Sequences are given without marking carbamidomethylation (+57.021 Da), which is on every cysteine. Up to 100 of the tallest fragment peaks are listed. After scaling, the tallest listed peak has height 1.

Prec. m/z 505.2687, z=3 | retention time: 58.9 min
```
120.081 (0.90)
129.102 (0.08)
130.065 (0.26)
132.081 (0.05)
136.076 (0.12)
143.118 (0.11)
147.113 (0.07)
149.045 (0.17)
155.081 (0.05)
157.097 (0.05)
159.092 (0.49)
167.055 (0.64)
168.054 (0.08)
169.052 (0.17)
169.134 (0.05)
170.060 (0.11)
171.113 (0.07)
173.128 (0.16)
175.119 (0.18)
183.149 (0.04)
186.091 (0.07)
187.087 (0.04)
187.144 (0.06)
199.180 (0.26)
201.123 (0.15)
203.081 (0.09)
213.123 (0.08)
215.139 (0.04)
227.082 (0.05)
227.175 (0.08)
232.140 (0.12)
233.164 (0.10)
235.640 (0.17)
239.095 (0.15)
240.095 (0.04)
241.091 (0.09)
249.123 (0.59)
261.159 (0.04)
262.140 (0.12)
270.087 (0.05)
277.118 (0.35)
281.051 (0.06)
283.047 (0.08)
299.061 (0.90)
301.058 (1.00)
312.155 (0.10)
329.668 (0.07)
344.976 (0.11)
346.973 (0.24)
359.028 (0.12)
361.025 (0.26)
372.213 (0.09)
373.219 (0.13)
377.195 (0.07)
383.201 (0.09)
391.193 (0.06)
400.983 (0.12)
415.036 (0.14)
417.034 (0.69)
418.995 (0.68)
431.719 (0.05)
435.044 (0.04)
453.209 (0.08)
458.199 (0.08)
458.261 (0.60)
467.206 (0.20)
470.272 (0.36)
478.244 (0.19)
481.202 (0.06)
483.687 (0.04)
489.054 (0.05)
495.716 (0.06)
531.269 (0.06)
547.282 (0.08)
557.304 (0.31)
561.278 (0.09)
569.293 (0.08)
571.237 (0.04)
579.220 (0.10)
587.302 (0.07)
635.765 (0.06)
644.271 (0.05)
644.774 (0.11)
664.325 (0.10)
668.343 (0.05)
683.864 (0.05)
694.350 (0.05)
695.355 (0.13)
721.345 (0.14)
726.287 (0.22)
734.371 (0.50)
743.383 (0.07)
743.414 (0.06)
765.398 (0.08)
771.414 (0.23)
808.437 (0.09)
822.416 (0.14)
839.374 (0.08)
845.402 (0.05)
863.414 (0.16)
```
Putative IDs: {"YSRPGPLWSPPTR": "90%"}
Modified residues: none; Molecular formula: C70H104N20O18; Precursor mass error: +0.3 ppm; Neutral mass: 1512.784 Da
Annotated peaks: 159.09 imm. W; 470.27 y4; 557.30 y5; 771.41 b7; 175.12 y1; 235.64 y4^2+; 373.22 y3; 136.08 imm. Y; 561.28 b5; 743.38 y6; 329.67 b6^2+

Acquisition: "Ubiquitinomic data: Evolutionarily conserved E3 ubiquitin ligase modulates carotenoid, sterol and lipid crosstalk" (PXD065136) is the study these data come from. Sampled organism(s): Phaffia rhodozyma. Experimental condition: strain: CBS 6938; material: cells; time: 12 h culture; extract: K-ε-GG ubiquitin remnant peptide enrichment. The sample was digested using trypsin. Instrument: Q Exactive HF-X, HCD.